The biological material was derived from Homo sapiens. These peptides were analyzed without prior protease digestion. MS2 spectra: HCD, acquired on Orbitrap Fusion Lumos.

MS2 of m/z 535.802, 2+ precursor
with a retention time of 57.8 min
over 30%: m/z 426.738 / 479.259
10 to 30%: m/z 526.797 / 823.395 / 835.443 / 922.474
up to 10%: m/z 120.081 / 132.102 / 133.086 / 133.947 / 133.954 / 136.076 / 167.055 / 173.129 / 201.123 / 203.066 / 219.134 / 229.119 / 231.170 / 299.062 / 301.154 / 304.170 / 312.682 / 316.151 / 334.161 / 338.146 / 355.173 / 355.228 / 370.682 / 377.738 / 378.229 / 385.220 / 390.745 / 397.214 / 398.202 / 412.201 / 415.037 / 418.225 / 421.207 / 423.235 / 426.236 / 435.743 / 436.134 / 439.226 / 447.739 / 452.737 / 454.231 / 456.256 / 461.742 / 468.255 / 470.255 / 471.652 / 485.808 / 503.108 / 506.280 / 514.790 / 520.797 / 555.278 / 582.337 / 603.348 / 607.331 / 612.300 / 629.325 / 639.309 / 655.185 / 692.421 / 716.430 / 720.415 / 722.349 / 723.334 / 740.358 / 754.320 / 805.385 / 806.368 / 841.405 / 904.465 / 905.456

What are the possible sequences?
[Gln->pyro-Glu]-QSRIRIDSL
Conf.: 0.99

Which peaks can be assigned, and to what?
{"y1": 132.102, "y2-H2O": 201.123, "DS internal": 203.066, "y2": 219.134, "ID internal": 229.119, "b5-NH3++": 304.170, "b5++": 312.682, "y3-H2O": 316.151, "y3": 334.161, "b3-NH3": 338.146, "b3": 355.173, "RID internal": 385.220, "b7-NH3++": 418.225, "b7++": 426.738, "b8-NH3++": 461.742, "b4": 468.255, "b8++": 470.255, "precursor-H2O++": 526.797, "y5": 603.348, "b5-NH3": 607.331, "y6": 716.430, "b6-NH3": 720.415, "b7-NH3": 835.443, "b8-NH3": 922.474}

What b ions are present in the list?
b3, b4, b5, b7 and b8.

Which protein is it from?
Prelamin-A/C (LMNA, P02545), residues 294 to 302.